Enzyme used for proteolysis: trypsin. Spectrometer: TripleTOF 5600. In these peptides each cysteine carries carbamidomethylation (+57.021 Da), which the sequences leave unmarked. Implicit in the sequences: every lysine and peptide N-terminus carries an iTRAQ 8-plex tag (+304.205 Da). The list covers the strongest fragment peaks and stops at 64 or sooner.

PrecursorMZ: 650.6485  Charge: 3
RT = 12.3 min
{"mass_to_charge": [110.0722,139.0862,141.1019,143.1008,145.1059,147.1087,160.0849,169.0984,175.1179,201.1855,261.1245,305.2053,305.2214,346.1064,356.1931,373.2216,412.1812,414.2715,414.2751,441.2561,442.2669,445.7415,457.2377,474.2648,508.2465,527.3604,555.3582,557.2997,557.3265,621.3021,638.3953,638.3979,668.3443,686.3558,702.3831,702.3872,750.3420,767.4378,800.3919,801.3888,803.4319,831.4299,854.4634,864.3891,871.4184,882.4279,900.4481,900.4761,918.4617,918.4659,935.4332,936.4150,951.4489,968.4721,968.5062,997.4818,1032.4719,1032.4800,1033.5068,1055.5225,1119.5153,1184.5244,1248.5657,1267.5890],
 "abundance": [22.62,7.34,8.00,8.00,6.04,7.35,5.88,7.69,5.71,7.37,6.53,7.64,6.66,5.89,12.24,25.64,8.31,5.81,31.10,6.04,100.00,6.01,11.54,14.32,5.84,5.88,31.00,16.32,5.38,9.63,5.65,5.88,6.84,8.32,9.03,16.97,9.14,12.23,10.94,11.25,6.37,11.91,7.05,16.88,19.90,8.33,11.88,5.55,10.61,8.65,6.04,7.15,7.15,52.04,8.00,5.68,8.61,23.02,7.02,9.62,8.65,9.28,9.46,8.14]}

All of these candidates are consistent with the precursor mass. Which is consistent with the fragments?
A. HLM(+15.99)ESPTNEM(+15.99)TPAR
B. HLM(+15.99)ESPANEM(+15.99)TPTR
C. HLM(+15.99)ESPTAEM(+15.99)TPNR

HLM(+15.99)ESPANEM(+15.99)TPTR, option B. Ion matches (b and y): 10 for A, 15 for B and 10 for C.

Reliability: 99%
Annotated peaks: 110.07 is imm. H | 141.10 is internal-PA-CO | 169.10 is internal-PA | 175.12 is y1 | 261.12 is internal-LM(+15.99) | 356.19 is y3-NH3 | 373.22 is y3 | 412.18 is internal-PANE | 414.28 is a1 | 442.27 is b1 | 457.24 is y4-NH3 | 474.26 is y4 | 527.36 is a2 | 555.36 is b2 | 621.30 is y5 | 638.40 is b3-CH4SO | 702.39 is b3 | 750.34 is y6 | 767.44 is b4-CH4SO | 800.39 is y7-CH4SO | 801.39 is y7-CH4SO isotope | 831.43 is b4 | 854.46 is b5-CH4SO | 864.39 is y7 | 900.45 is b5-H2O | 918.47 is b5 | 935.43 is y8 | 1032.48 is y9 | 1119.52 is y10 | 1248.57 is y11